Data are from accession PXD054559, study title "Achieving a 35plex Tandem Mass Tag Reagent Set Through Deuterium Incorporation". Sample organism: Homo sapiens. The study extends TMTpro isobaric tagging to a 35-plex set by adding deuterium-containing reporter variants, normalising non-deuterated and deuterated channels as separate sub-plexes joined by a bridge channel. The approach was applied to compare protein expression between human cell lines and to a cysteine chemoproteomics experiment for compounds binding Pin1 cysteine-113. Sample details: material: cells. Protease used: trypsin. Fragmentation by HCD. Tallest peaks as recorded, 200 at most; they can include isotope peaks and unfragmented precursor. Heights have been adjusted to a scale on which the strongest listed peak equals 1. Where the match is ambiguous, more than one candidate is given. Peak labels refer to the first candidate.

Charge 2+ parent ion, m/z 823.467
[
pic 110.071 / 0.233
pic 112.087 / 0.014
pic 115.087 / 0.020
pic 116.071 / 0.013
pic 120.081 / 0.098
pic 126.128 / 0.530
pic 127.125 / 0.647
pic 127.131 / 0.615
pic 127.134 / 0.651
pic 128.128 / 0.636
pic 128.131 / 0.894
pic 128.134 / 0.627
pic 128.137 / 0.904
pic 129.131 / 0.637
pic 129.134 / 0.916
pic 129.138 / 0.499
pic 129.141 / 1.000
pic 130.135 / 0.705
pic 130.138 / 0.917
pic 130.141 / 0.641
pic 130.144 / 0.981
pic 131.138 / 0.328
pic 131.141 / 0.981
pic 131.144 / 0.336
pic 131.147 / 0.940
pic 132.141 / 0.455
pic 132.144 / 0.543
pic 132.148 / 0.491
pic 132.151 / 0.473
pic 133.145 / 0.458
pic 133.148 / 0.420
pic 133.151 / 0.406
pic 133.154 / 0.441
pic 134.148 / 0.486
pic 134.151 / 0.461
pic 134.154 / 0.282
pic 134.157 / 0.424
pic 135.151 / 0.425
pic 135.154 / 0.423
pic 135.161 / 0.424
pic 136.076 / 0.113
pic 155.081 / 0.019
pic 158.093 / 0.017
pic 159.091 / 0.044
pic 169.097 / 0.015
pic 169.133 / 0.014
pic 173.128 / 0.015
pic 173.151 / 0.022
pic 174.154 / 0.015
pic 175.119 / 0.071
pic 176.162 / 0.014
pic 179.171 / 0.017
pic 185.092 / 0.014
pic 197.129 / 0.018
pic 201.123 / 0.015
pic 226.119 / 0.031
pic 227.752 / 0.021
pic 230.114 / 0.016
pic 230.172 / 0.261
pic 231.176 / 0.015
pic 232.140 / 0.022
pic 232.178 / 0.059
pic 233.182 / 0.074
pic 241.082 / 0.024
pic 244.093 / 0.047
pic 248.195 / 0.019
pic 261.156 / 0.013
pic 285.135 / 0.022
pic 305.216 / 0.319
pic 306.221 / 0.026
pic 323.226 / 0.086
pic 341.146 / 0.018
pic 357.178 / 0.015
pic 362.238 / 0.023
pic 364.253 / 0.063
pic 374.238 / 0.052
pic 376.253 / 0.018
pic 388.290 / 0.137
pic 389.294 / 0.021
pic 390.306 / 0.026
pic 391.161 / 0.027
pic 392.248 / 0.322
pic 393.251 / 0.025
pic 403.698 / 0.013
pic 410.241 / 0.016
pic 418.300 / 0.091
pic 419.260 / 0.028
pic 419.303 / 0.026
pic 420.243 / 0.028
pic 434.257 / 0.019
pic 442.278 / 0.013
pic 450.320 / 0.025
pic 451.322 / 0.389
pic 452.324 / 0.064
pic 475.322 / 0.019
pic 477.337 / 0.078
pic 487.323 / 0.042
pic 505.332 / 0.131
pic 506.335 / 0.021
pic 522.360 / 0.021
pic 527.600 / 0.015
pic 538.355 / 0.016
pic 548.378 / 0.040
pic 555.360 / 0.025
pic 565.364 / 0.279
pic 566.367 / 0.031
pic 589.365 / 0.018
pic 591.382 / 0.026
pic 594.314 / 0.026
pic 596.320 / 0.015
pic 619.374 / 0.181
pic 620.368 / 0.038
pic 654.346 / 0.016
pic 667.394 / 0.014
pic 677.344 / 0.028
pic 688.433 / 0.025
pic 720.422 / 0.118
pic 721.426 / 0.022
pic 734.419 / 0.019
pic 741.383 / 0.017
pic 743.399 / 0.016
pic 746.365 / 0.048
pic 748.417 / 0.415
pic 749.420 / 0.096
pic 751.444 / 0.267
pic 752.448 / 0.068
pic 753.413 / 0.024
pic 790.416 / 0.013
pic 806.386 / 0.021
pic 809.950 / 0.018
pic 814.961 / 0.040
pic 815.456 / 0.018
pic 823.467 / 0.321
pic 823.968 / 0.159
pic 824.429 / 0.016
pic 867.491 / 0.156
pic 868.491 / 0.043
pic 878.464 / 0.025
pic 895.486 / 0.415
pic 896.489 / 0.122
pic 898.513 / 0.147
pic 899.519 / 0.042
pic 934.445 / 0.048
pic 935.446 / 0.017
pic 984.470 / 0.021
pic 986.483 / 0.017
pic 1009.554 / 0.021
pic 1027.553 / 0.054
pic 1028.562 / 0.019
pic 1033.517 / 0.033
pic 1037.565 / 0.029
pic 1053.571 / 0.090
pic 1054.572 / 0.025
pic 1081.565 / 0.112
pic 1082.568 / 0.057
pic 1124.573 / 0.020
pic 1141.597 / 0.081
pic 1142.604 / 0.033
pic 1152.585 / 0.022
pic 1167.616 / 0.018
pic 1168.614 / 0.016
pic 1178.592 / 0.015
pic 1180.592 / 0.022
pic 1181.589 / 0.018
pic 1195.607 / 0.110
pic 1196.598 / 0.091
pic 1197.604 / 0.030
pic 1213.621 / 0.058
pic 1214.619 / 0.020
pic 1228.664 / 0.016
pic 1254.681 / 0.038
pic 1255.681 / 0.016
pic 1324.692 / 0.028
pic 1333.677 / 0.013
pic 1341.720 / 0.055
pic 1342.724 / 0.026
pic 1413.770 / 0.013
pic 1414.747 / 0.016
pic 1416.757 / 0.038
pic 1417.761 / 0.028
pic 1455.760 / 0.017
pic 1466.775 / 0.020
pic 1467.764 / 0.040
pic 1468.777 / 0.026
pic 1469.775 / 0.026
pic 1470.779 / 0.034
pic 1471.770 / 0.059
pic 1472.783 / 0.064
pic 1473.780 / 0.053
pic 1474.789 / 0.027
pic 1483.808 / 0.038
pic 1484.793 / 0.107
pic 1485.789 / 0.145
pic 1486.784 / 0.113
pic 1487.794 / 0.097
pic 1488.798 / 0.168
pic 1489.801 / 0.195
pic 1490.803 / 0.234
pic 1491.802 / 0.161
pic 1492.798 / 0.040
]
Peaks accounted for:
451.32 → y1+ +K(tmtpro)
565.36 → y2+ +N
751.44 → y3+ +W
898.51 → y4+ +F
1027.55 → y5+ +E
1141.60 → y6+ +N
1254.68 → y7+ +I
392.25 → b1+ +(tmtpro)-S
505.33 → b2+ +I
619.37 → b3+ +N
748.42 → b4+ +E
895.49 → b5+ +F
1081.57 → b6+ +W
1195.61 → b7+ +N
734.42 → y3-NH3+
1124.57 → y6-NH3+
487.32 → b2-H2O+
878.46 → b5-NH3+
1178.59 → b7-NH3+
364.25 → a1+
477.34 → a2+
591.38 → a3+
720.42 → a4+
867.49 → a5+
1053.57 → a6+
1167.62 → a7+
823.47 → precursor++
244.09 → internal-NE
357.18 → internal-INE
391.16 → internal-NEF
120.08 → immonium F
159.09 → immonium W
305.22 → cleaved tag
126.13 → reporter ion
127.13 → reporter ion
127.13 → reporter ion
127.13 → reporter ion
128.13 → reporter ion
128.13 → reporter ion
128.13 → reporter ion
128.14 → reporter ion
129.13 → reporter ion
129.13 → reporter ion
129.14 → reporter ion
129.14 → reporter ion
130.14 → reporter ion
130.14 → reporter ion
130.14 → reporter ion
130.14 → reporter ion
131.14 → reporter ion
131.14 → reporter ion
131.14 → reporter ion
131.15 → reporter ion
132.14 → reporter ion
132.14 → reporter ion
132.15 → reporter ion
132.15 → reporter ion
133.15 → reporter ion
133.15 → reporter ion
133.15 → reporter ion
133.15 → reporter ion
134.15 → reporter ion
134.15 → reporter ion
134.15 → reporter ion
134.16 → reporter ion
135.15 → reporter ion
135.15 → reporter ion
135.16 → reporter ion
306.22 → cleaved tag iso1
393.25 → b1+ iso1
452.32 → y1+ iso1
506.34 → b2+ iso1
566.37 → y2+ iso1
721.43 → a4+ iso1
749.42 → b4+ iso1
752.45 → y3+ iso1
823.97 → precursor++ iso1
868.49 → a5+ iso1
896.49 → b5+ iso1
899.52 → y4+ iso1
1028.56 → y5+ iso1
1054.57 → a6+ iso1
1082.57 → b6+ iso1
1142.60 → y6+ iso1
1168.61 → a7+ iso1
1255.68 → y7+ iso1
Proposed sequence: (tmtpro)-SINEFWNK(tmtpro)
Confidence in the match: almost certain, 99%
Elemental formula: C64[13C]14H118N14[15N]4O20
Explained intensity: 85%
Bond coverage: 7 of 7
From protein: Kinetochore protein Spc25 (SPC25, Q9HBM1)
Taxon: Homo sapiens